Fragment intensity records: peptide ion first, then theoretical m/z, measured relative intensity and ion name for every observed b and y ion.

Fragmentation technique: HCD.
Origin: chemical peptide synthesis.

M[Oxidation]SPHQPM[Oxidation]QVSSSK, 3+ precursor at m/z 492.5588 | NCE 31
picco 147.11 int. 395 [y(1)],
picco 234.14 int. 246 [y(2)],
picco 235.07 int. 250 [b(2)],
picco 299.13 int. 176 [b(5)^2],
picco 321.18 int. 229 [y(3)],
picco 408.21 int. 803 [y(4)],
picco 440.22 int. 595 [y(8)^2],
picco 507.28 int. 504 [y(5)],
picco 572.77 int. 387 [y(10)^2],
picco 621.30 int. 999 [y(11)^2],
picco 635.34 int. 462 [y(6)],
picco 879.42 int. 500 [y(8)],
picco 1007.48 int. 184 [y(9)]

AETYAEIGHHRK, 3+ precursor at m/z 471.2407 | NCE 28
picco 147.11 int. 9 [y(1)],
picco 201.09 int. 257 [b(2)],
picco 289.17 int. 12 [y(4)^2],
picco 302.13 int. 38 [b(3)],
picco 303.21 int. 17 [y(2)],
picco 317.68 int. 15 [y(5)^2],
picco 374.22 int. 53 [y(6)^2],
picco 438.74 int. 53 [y(7)^2],
picco 440.27 int. 39 [y(3)],
picco 474.26 int. 288 [y(8)^2],
picco 555.79 int. 303 [y(9)^2],
picco 577.33 int. 18 [y(4)],
picco 606.32 int. 999 [y(10)^2],
picco 634.35 int. 61 [y(5)],
picco 670.84 int. 119 [y(11)^2],
picco 747.44 int. 37 [y(6)],
picco 876.48 int. 12 [y(7)],
picco 947.52 int. 26 [y(8)]

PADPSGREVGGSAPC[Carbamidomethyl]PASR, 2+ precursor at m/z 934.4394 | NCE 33
picco 169.10 int. 4 [b(2)],
picco 175.12 int. 18 [y(1)],
picco 262.15 int. 5 [y(2)],
picco 284.12 int. 13 [b(3)],
picco 430.24 int. 14 [y(4)],
picco 672.33 int. 5 [y(13)^2],
picco 681.33 int. 5 [b(7)],
picco 687.32 int. 25 [y(6)],
picco 700.84 int. 5 [y(14)^2],
picco 744.35 int. 5 [y(15)^2],
picco 758.36 int. 5 [y(7)],
picco 792.88 int. 999 [y(16)^2],
picco 845.39 int. 7 [y(8)],
picco 850.39 int. 12 [y(17)^2],
picco 902.41 int. 10 [y(9)],
picco 959.44 int. 23 [y(10)],
picco 1058.50 int. 18 [y(11)],
picco 1181.55 int. 14 [b(13)],
picco 1187.55 int. 25 [y(12)],
picco 1438.64 int. 7 [b(15)],
picco 1693.76 int. 4 [b(18)]

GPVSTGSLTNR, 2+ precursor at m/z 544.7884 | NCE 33
picco 155.08 int. 827 [b(2)],
picco 175.12 int. 66 [y(1)],
picco 254.15 int. 224 [b(3)],
picco 289.16 int. 26 [y(2)],
picco 341.18 int. 92 [b(4)],
picco 374.70 int. 8 [y(7)^2],
picco 390.21 int. 59 [y(3)],
picco 442.23 int. 21 [b(5)],
picco 499.25 int. 17 [b(6)],
picco 503.29 int. 51 [y(4)],
picco 516.28 int. 51 [y(10)^2],
picco 590.33 int. 98 [y(5)],
picco 647.35 int. 428 [y(6)],
picco 748.39 int. 389 [y(7)],
picco 800.41 int. 48 [b(9)],
picco 835.43 int. 999 [y(8)],
picco 934.50 int. 235 [y(9)]

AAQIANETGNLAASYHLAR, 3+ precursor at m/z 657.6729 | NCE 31
picco 136.07 int. 78 [imm Y],
picco 143.08 int. 322 [b(2)],
picco 175.12 int. 156 [y(1)],
picco 246.16 int. 179 [y(2)],
picco 248.65 int. 32 [y(4)^2],
picco 271.14 int. 999 [b(3)],
picco 330.18 int. 33 [y(5)^2],
picco 359.24 int. 150 [y(3)],
picco 373.70 int. 43 [y(6)^2],
picco 384.22 int. 215 [b(4)],
picco 409.22 int. 86 [y(7)^2],
picco 444.74 int. 110 [y(8)^2],
picco 455.26 int. 104 [b(5)],
picco 496.30 int. 292 [y(4)],
picco 501.28 int. 53 [y(9)^2],
picco 558.30 int. 33 [y(10)^2],
picco 586.81 int. 105 [y(11)^2],
picco 637.34 int. 259 [y(12)^2],
picco 659.36 int. 203 [y(5)],
picco 698.35 int. 21 [b(7)],
picco 701.86 int. 92 [y(13)^2],
picco 746.39 int. 509 [y(6)],
picco 758.88 int. 152 [y(14)^2],
picco 794.40 int. 306 [y(15)^2],
picco 799.39 int. 30 [b(8)],
picco 817.43 int. 820 [y(7)],
picco 850.94 int. 106 [y(16)^2],
picco 888.47 int. 927 [y(8)],
picco 1001.55 int. 230 [y(9)],
picco 1115.60 int. 99 [y(10)],
picco 1172.62 int. 266 [y(11)],
picco 1273.66 int. 212 [y(12)],
picco 1402.71 int. 27 [y(13)]

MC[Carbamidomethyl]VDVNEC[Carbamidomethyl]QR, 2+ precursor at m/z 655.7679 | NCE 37
picco 175.12 int. 366 [y(1)],
picco 292.08 int. 682 [b(2)],
picco 303.18 int. 54 [y(2)],
picco 391.15 int. 55 [b(3)],
picco 463.21 int. 234 [y(3)],
picco 506.17 int. 60 [b(4)],
picco 592.25 int. 114 [y(4)],
picco 706.29 int. 563 [y(5)],
picco 805.36 int. 761 [y(6)],
picco 920.39 int. 999 [y(7)],
picco 1019.46 int. 783 [y(8)],
picco 1179.49 int. 139 [y(9)]

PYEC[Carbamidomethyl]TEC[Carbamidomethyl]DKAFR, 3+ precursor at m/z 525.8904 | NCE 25
picco 175.12 int. 41 [y(1)],
picco 261.12 int. 255 [b(2)],
picco 261.16 int. 63 [y(4)^2],
picco 318.68 int. 13 [y(5)^2],
picco 322.19 int. 34 [y(2)],
picco 390.17 int. 83 [b(3)],
picco 393.22 int. 103 [y(3)],
picco 398.69 int. 86 [y(6)^2],
picco 463.21 int. 27 [y(7)^2],
picco 513.74 int. 103 [y(8)^2],
picco 521.32 int. 82 [y(4)],
picco 550.20 int. 29 [b(4)],
picco 593.75 int. 377 [y(9)^2],
picco 627.74 int. 10 [b(10)^2],
picco 636.35 int. 62 [y(5)],
picco 651.24 int. 23 [b(5)],
picco 658.27 int. 999 [y(10)^2],
picco 701.28 int. 3 [b(11)^2],
picco 739.81 int. 916 [y(11)^2],
picco 780.29 int. 31 [b(6)],
picco 796.38 int. 68 [y(6)],
picco 925.42 int. 25 [y(7)],
picco 940.32 int. 3 [b(7)],
picco 1026.47 int. 34 [y(8)],
picco 1055.34 int. 23 [b(8)],
picco 1186.50 int. 15 [y(9)]

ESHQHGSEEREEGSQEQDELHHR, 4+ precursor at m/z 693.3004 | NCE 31
picco 175.12 int. 297 [y(1)],
picco 281.66 int. 329 [y(4)^2],
picco 312.18 int. 298 [y(2)],
picco 346.19 int. 238 [y(5)^2],
picco 354.14 int. 188 [b(3)],
picco 449.24 int. 447 [y(3)],
picco 562.32 int. 304 [y(4)],
picco 612.92 int. 245 [b(16)^3],
picco 619.26 int. 182 [b(5)],
picco 626.95 int. 351 [y(15)^3],
picco 691.36 int. 368 [y(5)],
picco 717.98 int. 376 [y(18)^3],
picco 763.67 int. 999 [y(19)^3],
picco 806.39 int. 472 [y(6)],
picco 854.35 int. 450 [b(15)^2],
picco 918.87 int. 388 [b(16)^2],
picco 1040.42 int. 250 [b(18)^2],
picco 1104.94 int. 204 [b(19)^2],
picco 1161.48 int. 176 [b(20)^2]

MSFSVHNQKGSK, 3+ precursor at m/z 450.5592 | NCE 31
picco 147.11 int. 84 [y(1)],
picco 219.08 int. 118 [b(2)],
picco 234.14 int. 61 [y(2)],
picco 291.17 int. 162 [y(3)],
picco 331.19 int. 9 [y(6)^2],
picco 399.71 int. 326 [y(7)^2],
picco 419.26 int. 62 [y(4)],
picco 449.25 int. 136 [y(8)^2],
picco 492.76 int. 387 [y(9)^2],
picco 547.32 int. 43 [y(5)],
picco 566.30 int. 463 [y(10)^2],
picco 609.81 int. 999 [y(11)^2],
picco 661.36 int. 261 [y(6)],
picco 798.42 int. 329 [y(7)],
picco 897.49 int. 66 [y(8)],
picco 984.52 int. 121 [y(9)]

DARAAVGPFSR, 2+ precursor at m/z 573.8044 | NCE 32
picco 175.12 int. 67 [y(1)],
picco 187.07 int. 20 [b(2)],
picco 262.15 int. 10 [y(2)],
picco 282.15 int. 6 [y(5)^2],
picco 343.17 int. 37 [b(3)],
picco 369.70 int. 13 [b(8)^2],
picco 414.21 int. 6 [b(4)],
picco 443.23 int. 4 [b(9)^2],
picco 480.77 int. 31 [y(9)^2],
picco 485.25 int. 15 [b(5)],
picco 506.27 int. 24 [y(4)],
picco 516.29 int. 999 [y(10)^2],
picco 563.29 int. 100 [y(5)],
picco 584.32 int. 32 [b(6)],
picco 641.34 int. 74 [b(7)],
picco 662.36 int. 53 [y(6)],
picco 733.40 int. 73 [y(7)],
picco 804.44 int. 117 [y(8)],
picco 885.46 int. 37 [b(9)],
picco 972.49 int. 38 [b(10)]

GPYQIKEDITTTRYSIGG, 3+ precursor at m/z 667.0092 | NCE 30
picco 133.06 int. 999 [y(2)],
picco 155.08 int. 392 [b(2)],
picco 246.14 int. 130 [y(3)],
picco 318.14 int. 171 [b(3)],
picco 446.20 int. 275 [b(4)],
picco 466.23 int. 319 [b(8)^2],
picco 496.24 int. 38 [y(5)],
picco 522.77 int. 56 [b(9)^2],
picco 559.29 int. 306 [b(5)],
picco 573.30 int. 73 [b(10)^2],
picco 652.34 int. 144 [y(6)],
picco 674.34 int. 32 [b(12)^2],
picco 720.87 int. 109 [y(13)^2],
picco 752.39 int. 148 [b(13)^2],
picco 753.39 int. 444 [y(7)],
picco 777.41 int. 118 [y(14)^2],
picco 816.43 int. 71 [b(7)],
picco 833.93 int. 117 [b(14)^2],
picco 841.44 int. 60 [y(15)^2],
picco 854.44 int. 851 [y(8)],
picco 877.44 int. 787 [b(15)^2],
picco 922.97 int. 135 [y(16)^2],
picco 931.45 int. 502 [b(8)],
picco 933.98 int. 335 [b(16)^2],
picco 955.48 int. 757 [y(9)],
picco 962.49 int. 46 [b(17)^2],
picco 1044.54 int. 194 [b(9)],
picco 1068.57 int. 56 [y(10)],
picco 1145.58 int. 62 [b(10)],
picco 1183.60 int. 40 [y(11)],
picco 1312.64 int. 57 [y(12)]

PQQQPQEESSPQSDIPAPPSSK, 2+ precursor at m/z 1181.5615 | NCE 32
picco 226.12 int. 250 [b(2)],
picco 234.14 int. 19 [y(2)],
picco 321.18 int. 20 [y(3)],
picco 354.18 int. 243 [b(3)],
picco 418.23 int. 104 [y(4)],
picco 482.24 int. 261 [b(4)],
picco 515.28 int. 999 [y(5)],
picco 579.29 int. 17 [b(5)],
picco 586.32 int. 50 [y(6)],
picco 683.37 int. 433 [y(7)],
picco 707.35 int. 29 [b(6)],
picco 796.46 int. 106 [y(8)],
picco 836.39 int. 39 [b(7)],
picco 911.48 int. 19 [y(9)],
picco 940.95 int. 27 [y(18)^2],
picco 965.43 int. 43 [b(8)],
picco 998.52 int. 34 [y(10)],
picco 1052.46 int. 19 [b(9)],
picco 1139.50 int. 41 [b(10)],
picco 1223.63 int. 104 [y(12)],
picco 1310.66 int. 34 [y(13)],
picco 1397.69 int. 43 [y(14)],
picco 1526.73 int. 23 [y(15)],
picco 1566.67 int. 35 [b(14)],
picco 1655.78 int. 10 [y(16)],
picco 1679.75 int. 13 [b(15)],
picco 1847.84 int. 8 [b(17)],
picco 1880.89 int. 57 [y(18)]